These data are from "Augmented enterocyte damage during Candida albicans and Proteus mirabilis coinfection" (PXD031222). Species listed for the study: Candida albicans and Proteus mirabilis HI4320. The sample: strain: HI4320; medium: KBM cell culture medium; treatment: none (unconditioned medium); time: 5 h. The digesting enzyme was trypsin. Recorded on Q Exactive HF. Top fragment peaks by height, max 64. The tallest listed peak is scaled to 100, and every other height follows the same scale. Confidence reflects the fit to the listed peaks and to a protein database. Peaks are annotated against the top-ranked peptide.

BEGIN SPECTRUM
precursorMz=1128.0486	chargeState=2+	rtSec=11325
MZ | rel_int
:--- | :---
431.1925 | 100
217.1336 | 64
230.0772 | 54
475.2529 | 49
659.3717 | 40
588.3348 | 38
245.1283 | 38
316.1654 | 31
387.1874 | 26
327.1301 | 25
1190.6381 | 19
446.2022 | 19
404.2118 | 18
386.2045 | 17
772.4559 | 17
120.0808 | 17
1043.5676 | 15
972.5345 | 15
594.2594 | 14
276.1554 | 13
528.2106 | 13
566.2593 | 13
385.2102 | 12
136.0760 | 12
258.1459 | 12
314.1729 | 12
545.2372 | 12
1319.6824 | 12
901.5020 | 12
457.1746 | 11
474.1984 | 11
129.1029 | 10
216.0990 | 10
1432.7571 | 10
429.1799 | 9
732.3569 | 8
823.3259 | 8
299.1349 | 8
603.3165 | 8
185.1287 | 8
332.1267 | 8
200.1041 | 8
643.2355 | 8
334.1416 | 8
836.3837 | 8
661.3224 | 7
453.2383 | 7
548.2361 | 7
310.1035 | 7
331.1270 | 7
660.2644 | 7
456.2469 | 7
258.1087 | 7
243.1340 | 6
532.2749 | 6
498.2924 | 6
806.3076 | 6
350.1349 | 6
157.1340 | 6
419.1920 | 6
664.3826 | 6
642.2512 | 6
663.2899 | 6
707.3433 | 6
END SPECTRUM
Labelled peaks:
mz,ion
276.1554,y2+ +EK
404.2118,y3+ +Q
475.2529,y4+ +A
588.3348,y5+ +L
659.3717,y6+ +A
772.4559,y7+ +I
901.5020,y8+ +E
972.5345,y9+ +A
1043.5676,y10+ +A
1190.6381,y11+ +F
1319.6824,y12+ +E
1432.7571,y13+ +L
230.0772,b2+ +DN
327.1301,b3+ +P
474.1984,b4+ +F
545.2372,b5+ +A
660.2644,b6+ +D
823.3259,b7+ +Y
129.1029,y1-H2O+
258.1459,y2-H2O+
386.2045,y3-H2O+
387.1874,y3-NH3+
310.1035,b3-NH3+
457.1746,b4-NH3+
528.2106,b5-NH3+
642.2512,b6-H2O+
643.2355,b6-NH3+
299.1349,a3+
446.2022,a4+
157.1340,int IA-CO
185.1287,int IA
200.1041,int AQ
217.1336,int PF-CO
243.1340,int LE
245.1283,int PF
258.1087,int QE
314.1729,int AEI
316.1654,int PFA
334.1416,int FAD
350.1349,int ADY
385.2102,int AAEI
419.1920,int EFAA
431.1925,int PFAD
594.2594,int PFADY
707.3433,int PFADYL
120.0808,imm F
136.0760,imm Y
Best candidate: DNPFADYLEFAAEIALAQEK
Posterior probability: 99%
Mods: none; Molecular formula: C103H151N23O34; Monoisotopic mass: 2254.0794 Da; Matched intensity: 87%; Bond coverage: 17 of 19; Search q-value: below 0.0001; Species: Proteus mirabilis